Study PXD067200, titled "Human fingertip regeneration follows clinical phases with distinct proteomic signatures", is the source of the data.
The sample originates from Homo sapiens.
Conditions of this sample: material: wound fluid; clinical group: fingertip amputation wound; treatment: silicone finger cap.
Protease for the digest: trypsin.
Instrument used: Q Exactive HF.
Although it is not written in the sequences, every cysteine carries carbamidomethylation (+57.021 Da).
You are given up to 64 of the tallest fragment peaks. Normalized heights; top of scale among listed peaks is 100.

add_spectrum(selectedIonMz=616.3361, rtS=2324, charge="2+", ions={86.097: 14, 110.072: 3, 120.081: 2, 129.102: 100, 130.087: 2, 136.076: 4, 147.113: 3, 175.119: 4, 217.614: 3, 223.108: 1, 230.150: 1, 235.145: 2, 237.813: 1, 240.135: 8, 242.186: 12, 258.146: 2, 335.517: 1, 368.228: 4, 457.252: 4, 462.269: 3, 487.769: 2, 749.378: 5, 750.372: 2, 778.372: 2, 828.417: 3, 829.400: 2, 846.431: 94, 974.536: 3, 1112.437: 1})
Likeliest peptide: GSLKPGTESISR (fairly confident)
Elemental formula: C51H90N16O19; Share of listed intensity explained: 54%; Cleavages seen: 5 of 11; Protein's organism: Homo sapiens; Precursor neutral mass: 1230.658 Da
Explained peaks: [(86.097, "imm. L/I"), (175.119, "y1"), (230.150, "a3"), (240.135, "b3-18"), (242.186, "int(LK)"), (258.146, "b3"), (368.228, "b4-18"), (462.269, "y4"), (487.769, "y9^2"), (749.378, "y7"), (828.417, "y8-18"), (829.400, "y8-17"), (846.431, "y8"), (974.536, "y9")]